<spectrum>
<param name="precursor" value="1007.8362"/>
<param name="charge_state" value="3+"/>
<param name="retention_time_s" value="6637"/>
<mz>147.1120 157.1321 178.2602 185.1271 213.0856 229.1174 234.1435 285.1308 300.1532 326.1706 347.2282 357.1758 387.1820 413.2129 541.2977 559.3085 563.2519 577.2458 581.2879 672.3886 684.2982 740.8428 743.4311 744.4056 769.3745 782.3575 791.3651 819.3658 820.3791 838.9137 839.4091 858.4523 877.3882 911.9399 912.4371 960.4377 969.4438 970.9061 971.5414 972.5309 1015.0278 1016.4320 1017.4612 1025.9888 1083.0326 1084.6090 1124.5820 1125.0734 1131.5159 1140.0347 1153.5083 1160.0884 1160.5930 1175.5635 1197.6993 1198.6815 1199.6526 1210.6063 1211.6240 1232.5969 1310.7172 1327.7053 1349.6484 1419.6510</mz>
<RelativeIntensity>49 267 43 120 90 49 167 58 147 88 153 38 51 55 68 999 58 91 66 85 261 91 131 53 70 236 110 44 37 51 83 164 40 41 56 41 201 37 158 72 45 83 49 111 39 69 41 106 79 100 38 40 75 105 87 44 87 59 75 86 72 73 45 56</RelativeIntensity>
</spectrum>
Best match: no reliable match
Neutral mass: 3020.487 Da

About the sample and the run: Conditions of this sample: organism: Saccharomyces cerevisiae. For digestion, trypsin was used. Precursors were fragmented using HCD.